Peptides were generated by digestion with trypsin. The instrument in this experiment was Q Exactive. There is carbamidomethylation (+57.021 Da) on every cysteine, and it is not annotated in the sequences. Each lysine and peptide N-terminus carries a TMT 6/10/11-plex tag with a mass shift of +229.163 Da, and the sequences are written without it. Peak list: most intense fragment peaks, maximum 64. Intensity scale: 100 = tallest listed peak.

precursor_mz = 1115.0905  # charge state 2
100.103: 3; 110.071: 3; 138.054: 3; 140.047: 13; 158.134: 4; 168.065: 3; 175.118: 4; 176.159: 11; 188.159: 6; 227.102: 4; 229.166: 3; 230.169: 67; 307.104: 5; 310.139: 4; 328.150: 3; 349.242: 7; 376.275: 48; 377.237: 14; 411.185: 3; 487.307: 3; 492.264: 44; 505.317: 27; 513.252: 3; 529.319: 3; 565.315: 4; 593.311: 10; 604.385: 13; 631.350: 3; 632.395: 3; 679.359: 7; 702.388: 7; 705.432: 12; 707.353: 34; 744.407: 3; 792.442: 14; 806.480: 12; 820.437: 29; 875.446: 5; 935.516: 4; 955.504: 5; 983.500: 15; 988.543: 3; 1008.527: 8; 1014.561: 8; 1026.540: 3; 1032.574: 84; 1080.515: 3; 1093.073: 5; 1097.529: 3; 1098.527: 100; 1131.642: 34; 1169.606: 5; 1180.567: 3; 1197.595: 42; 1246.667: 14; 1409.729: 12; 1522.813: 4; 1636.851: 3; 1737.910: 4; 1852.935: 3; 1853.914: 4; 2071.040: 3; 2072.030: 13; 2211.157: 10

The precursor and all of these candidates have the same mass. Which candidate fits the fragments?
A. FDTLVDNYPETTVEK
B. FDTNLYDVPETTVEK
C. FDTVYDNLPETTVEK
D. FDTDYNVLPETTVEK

(B)
Matches among the b and y ions: 15 for A, 22 for B, 15 for C and 15 for D.

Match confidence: 99%
Assignments:
m/z 227.102: int PE
m/z 230.169: tag ion
m/z 310.139: int PET-H2O
m/z 328.150: int PET
m/z 349.242: a1
m/z 376.275: y1
m/z 377.237: b1
m/z 487.307: y2-H2O
m/z 492.264: b2
m/z 505.317: y2
m/z 565.315: a3
m/z 593.311: b3
m/z 604.385: y3
m/z 679.359: a4
m/z 705.432: y4
m/z 707.353: b4
m/z 792.442: a5
m/z 806.480: y5
m/z 820.437: b5
m/z 935.516: y6
m/z 955.504: a6
m/z 983.500: b6
m/z 1014.561: y7-H2O
m/z 1032.574: y7
m/z 1080.515: b7-H2O
m/z 1098.527: b7
m/z 1131.642: y8
m/z 1169.606: a8
m/z 1180.567: b8-NH3
m/z 1197.595: b8
m/z 1246.667: y9
m/z 1409.729: y10
m/z 1522.813: y11
m/z 1636.851: y12
m/z 1737.910: y13
m/z 1852.935: y14